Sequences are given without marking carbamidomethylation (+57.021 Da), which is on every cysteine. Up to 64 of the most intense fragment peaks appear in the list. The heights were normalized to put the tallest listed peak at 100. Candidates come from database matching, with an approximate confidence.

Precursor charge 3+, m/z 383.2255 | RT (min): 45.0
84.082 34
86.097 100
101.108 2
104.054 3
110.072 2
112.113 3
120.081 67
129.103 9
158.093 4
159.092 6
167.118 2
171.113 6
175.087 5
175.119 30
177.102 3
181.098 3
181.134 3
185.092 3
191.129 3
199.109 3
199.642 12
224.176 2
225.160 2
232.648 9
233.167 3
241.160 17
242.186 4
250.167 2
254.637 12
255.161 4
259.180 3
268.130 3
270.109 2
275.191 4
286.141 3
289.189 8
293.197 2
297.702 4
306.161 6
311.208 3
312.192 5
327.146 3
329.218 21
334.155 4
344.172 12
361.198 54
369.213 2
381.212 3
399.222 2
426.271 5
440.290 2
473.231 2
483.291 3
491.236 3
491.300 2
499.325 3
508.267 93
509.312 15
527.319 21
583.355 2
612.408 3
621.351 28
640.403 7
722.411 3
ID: KLSPTLFWR (confidence 99%)
PTMs: none
Chemical formula: C56H86N14O12
Error: -0.3 ppm
Intensity explained: 83%
Backbone bonds with an ion: 7 of 8
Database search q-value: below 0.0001
Taxon: Photorhabdus laumondii
Neutral mass: 1146.655 Da
Order not fixed by the main ion series: K1-L2
Interpreted peaks: 84.082 imm. K-NH3 | 86.097 imm. L/I | 101.108 a_1 | 120.081 imm. F | 158.093 y_1-NH3 | 159.092 imm. W | 171.113 internal-PT-CO | 175.119 y_1 | 181.098 internal-PT-H2O | 185.092 internal-SP | 199.109 internal-PT | 224.176 b_2-H2O | 225.160 b_2-NH3 | 242.186 b_2 | 254.637 y_3++ | 255.161 b_5-H2O++ | 268.130 internal-SPT-H2O | 286.141 internal-SPT | 306.161 internal-FW-CO | 311.208 b_3-H2O | 312.192 b_3-NH3 | 329.218 b_3 | 334.155 internal-FW | 344.172 y_2-NH3 | 361.198 y_2 | 399.222 internal-LSPT | 426.271 b_4 | 491.236 y_3-NH3 | 499.325 a_5 | 508.267 y_3 | 509.312 b_5-H2O | 527.319 b_5 | 612.408 a_6 | 621.351 y_4 | 640.403 b_6

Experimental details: The sample was obtained from Photorhabdus laumondii. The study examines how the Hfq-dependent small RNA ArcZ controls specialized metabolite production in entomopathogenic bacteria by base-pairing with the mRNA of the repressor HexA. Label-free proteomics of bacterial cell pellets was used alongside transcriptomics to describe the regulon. enzyme=trypsin. Spectra were acquired on Q Exactive.